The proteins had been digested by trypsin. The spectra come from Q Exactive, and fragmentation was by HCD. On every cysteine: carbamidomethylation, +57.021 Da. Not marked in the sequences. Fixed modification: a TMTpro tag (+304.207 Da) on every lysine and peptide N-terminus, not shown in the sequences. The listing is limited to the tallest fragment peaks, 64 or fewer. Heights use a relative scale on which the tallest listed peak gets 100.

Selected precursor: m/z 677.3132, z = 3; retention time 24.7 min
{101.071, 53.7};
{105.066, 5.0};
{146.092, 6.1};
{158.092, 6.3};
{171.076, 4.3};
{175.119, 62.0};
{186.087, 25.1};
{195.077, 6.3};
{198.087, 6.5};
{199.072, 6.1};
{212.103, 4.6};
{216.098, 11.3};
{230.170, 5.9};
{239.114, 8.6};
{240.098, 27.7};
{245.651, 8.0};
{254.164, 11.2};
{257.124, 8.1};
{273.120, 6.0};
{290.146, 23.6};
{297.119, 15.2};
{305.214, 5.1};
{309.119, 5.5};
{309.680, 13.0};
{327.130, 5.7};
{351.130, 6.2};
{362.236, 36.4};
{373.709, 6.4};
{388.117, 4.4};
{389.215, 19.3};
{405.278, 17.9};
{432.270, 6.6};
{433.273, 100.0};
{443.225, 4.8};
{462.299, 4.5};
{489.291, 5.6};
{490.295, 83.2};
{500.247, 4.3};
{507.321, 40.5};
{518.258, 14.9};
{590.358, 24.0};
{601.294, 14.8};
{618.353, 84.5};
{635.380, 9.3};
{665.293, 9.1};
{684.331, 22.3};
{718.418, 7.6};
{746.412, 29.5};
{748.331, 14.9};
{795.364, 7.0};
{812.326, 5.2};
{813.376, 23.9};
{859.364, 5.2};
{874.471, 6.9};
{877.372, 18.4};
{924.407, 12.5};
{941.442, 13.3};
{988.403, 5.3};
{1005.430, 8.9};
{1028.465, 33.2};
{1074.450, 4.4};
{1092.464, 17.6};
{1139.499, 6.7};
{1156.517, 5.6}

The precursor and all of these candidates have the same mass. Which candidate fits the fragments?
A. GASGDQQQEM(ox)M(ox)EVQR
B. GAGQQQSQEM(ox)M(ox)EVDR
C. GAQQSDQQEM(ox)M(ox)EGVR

Best fit: B
Matched b and y ions stand at 3 for A, 12 for B and 4 for C.

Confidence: 0.99
Peak labels: y(1) 175.119; y(2) 290.146; y(3) 389.215; y(4) 518.258; y(5) 665.293; y(6) 812.326; b(1) 362.236; b(2) 433.273; b(3) 490.295; b(4) 618.353; b(5) 746.412; b(6) 874.471; y(1)-17 158.092; y(2)-17 273.120; y(4)-18 500.247; y(5)-64 601.294; y(6)-64 748.331; y(7)-64 877.372; y(8)-64 1005.430; y(9)-64 1092.464; a(2) 405.278; a(3) 462.299; a(4) 590.358; a(5) 718.418; int. GQ 186.087; int. QS-18 198.087; int. QS 216.098; int. QQ 257.124; immonium Q 101.071; tag ion 305.214